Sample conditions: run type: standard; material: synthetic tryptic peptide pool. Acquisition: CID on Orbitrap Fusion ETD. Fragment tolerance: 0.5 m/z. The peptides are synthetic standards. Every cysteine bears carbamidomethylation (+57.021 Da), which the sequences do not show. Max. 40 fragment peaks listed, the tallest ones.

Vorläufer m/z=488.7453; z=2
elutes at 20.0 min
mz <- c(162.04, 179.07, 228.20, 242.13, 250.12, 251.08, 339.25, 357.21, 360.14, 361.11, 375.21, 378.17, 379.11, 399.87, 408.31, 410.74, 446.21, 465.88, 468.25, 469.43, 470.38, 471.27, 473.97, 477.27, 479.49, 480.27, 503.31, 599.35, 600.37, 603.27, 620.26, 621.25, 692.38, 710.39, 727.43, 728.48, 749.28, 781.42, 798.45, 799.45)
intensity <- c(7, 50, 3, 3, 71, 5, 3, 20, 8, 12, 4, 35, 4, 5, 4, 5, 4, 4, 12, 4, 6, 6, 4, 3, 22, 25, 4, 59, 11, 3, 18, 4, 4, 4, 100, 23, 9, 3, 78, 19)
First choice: KVEELQAC
Est. probability: 99%
Modifications: only the fixed ones; Chemical formula: C40H69N11O15S; Intensity explained: 84%; Cleavages seen: 5 of 7; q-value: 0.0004; Specificity: one end was not made by the enzyme; Stretches of unproven order: K1-V2, E4-L5
Peak labels: 179.07 -> y1 | 250.12 -> y2 | 378.17 -> y3 | 620.26 -> y5 | 749.28 -> y6 | 228.20 -> b2 | 357.21 -> b3 | 599.35 -> b5 | 727.43 -> b6 | 798.45 -> b7 | 162.04 -> y1-NH3 | 360.14 -> y3-H2O | 361.11 -> y3-NH3 | 603.27 -> y5-NH3 | 339.25 -> b3-H2O | 468.25 -> b4-H2O | 710.39 -> b6-NH3 | 781.42 -> b7-NH3 | 379.11 -> y3 isotope | 469.43 -> b4-H2O isotope | 600.37 -> b5 isotope | 621.25 -> y5 isotope | 728.48 -> b6 isotope | 799.45 -> b7 isotope